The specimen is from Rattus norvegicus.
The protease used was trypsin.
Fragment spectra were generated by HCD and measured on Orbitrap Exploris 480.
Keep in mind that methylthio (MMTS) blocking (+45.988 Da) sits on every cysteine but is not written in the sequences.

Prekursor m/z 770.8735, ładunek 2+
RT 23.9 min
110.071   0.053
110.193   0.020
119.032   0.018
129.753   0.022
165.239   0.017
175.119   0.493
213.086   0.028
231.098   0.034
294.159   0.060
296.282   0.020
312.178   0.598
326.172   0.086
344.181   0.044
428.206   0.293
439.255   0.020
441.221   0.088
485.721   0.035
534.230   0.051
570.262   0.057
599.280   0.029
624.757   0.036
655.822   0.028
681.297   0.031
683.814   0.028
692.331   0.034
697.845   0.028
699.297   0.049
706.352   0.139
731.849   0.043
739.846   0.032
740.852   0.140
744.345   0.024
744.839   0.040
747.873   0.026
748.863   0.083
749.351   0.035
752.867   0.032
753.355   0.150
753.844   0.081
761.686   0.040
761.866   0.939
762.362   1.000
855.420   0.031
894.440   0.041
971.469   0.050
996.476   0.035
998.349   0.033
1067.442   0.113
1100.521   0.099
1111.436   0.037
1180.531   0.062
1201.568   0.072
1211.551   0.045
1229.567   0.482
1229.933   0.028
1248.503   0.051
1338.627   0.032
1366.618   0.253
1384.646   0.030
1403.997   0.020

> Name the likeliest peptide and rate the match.
#1 ETILNDREEEHR (very strong, 99%)

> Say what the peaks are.
| m/z | ion |
|---|---|
| 110.071 | H immonium |
| 175.119 | y1 |
| 213.086 | b2-18 |
| 231.098 | b2 |
| 312.178 | y2 |
| 326.172 | b3-18 |
| 344.181 | b3 |
| 428.206 | y6^2+ |
| 439.255 | b4-18 |
| 441.221 | y3 |
| 485.721 | y7^2+ |
| 534.230 | y8-17^2+ |
| 570.262 | y4 |
| 599.280 | y9^2+ |
| 655.822 | y10^2+ |
| 681.297 | y5-18 |
| 683.814 | b11^2+ |
| 697.845 | y11-17^2+ |
| 699.297 | y5 |
| 706.352 | y11^2+ |
| 761.866 | p-18^2+ |
| 762.362 | p-17^2+ |
| 855.420 | y6 |
| 971.469 | b8 |
| 1067.442 | y8-17 |
| 1100.521 | b9 |
| 1180.531 | y9-17 |
| 1201.568 | a10 |
| 1211.551 | b10-18 |
| 1229.567 | b10 |
| 1338.627 | a11 |
| 1366.618 | b11 |

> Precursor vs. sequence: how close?
The theoretical value, m/z 770.8712, yields a relative error of +3.0 ppm.

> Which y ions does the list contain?
y1, y2, y3, y4, y5, y6, y7, y9, y10 and y11.

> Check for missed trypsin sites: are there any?
The chain stayed uncut after R7, which makes 1.

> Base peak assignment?
m/z 762.362 is due to p-17^2+, that is, the whole peptide after loss of ammonia.